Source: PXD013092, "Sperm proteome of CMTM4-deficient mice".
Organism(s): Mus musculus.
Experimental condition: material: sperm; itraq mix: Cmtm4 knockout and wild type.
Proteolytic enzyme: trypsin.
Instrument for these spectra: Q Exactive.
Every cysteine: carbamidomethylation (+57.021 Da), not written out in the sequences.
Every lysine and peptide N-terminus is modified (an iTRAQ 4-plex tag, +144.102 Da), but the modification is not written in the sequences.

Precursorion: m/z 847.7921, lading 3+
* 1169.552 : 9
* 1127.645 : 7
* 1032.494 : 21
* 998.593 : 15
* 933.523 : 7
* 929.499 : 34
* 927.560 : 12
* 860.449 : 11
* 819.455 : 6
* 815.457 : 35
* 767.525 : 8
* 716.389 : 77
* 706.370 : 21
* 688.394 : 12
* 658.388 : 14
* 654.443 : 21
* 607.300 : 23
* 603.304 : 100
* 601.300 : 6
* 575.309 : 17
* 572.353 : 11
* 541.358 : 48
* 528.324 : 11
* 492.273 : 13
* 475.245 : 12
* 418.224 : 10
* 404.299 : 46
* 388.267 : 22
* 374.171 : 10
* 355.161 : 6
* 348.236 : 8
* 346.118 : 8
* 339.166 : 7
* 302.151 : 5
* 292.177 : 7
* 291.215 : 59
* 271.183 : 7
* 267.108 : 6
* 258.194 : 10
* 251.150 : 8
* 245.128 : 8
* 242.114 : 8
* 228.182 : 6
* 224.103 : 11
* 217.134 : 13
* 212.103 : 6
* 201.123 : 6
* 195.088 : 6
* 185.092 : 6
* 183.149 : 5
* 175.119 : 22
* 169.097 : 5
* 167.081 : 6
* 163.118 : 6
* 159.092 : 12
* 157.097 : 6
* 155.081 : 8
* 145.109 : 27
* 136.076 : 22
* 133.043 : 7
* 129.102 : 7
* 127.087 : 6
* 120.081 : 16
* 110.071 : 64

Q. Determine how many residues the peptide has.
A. 20 residues.

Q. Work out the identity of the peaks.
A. y1 +K 291.22 | y2 +L 404.30 | y3 +H 541.36 | y3(2+) 271.18 | y4 +L 654.44 | y5 +L 767.53 | y6 +C 927.56 | y7 +A 998.59 | y8 +E 1127.65 | b1 +L 258.19 | b2 +C 418.22 | b3 +G 475.25 | b4 +Q 603.30 | b5 +L 716.39 | b6 +V 815.46 | b7 +N 929.50 | a4 575.31 | a5 688.39 | int. GP-CO 127.09 | int. GP 155.08 | int. PS-CO 157.10 | int. PS-H2O 167.08 | int. PS 185.09 | int. NP 212.10 | int. PF-CO 217.13 | int. PSG-H2O 224.10 | int. PSG 242.11 | int. PF 245.13 | int. LH 251.15 | int. GPF 302.15 | int. PSGP 339.17 | int. CGQ 346.12 | int. PFE 374.17 | imm. H 110.07 | imm. F 120.08 | imm. C(cam) 133.04 | cleaved tag 145.11

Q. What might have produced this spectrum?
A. LCGQLVNPSGPFEACLLHLK
Reliability: secure